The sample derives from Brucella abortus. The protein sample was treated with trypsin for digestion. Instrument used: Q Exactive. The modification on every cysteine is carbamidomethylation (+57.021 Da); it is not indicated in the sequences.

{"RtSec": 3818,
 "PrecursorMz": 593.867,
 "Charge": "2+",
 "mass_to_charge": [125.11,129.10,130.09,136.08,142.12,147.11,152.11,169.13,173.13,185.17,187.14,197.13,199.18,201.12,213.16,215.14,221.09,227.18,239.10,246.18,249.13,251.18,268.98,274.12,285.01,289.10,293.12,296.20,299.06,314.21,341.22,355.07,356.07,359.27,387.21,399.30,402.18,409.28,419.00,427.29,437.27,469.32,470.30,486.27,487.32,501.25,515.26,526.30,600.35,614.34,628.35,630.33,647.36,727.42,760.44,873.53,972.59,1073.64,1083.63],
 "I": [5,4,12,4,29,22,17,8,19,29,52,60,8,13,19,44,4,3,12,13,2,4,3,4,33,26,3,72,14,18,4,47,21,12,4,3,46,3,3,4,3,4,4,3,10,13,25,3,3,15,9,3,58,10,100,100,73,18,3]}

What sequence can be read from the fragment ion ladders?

With a charge of 2+, the precursor at m/z 593.867 amounts to 1185.719 Da as a neutral molecule.

Reading from the C-terminal end, the y series starts at water plus a proton (19.018):
y1 147.11: +128.09 = K
y2 246.18: +99.07 = V
y3 359.27: +113.09 = L/I
y4 487.32: +128.05 = Q
y5 647.36: +160.04 = C(+57.02)
y6 760.44: +113.08 = L/I
y7 873.53: +113.09 = L/I
y8 972.59: +99.06 = V
y9 1073.64: +101.05 = T
Gap between the last y ion and the whole peptide (MH+): 113.09 = L/I

b series from the N-terminal end, starting value H+ (1.007):
b2 215.14: +214.13 = tentatively L/I + T, order unknown
b3 314.21: +99.07 = V
b4 427.29: +113.08 = L/I

The peptide LTVLLCQLVK is the match, with a theoretical mass of 1185.716 Da. The ladders do not distinguish L from I.

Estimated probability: 0.99
Labelled peaks: y1-H2O at 129.10 | y1-NH3 at 130.09 | y1 at 147.11 | int. TV-CO at 173.13 | int. VL-CO at 185.17 | a2 at 187.14 | b2-H2O at 197.13 | int. LL-CO at 199.18 | int. TV at 201.12 | int. VL at 213.16 | b2 at 215.14 | int. LL at 227.18 | y2 at 246.18 | int. LC at 274.12 | int. CQ at 289.10 | b3-H2O at 296.20 | b3 at 314.21 | int. QLV at 341.22 | y3 at 359.27 | int. LLC at 387.21 | int. LCQ at 402.18 | b4-H2O at 409.28 | b4 at 427.29 | y4-H2O at 469.32 | y4-NH3 at 470.30 | y4 at 487.32 | int. CQLV at 501.25 | int. LLCQ at 515.26 | y5-NH3 at 630.33 | y5 at 647.36 | y6 at 760.44 | y7 at 873.53 | y8 at 972.59 | y9 at 1073.64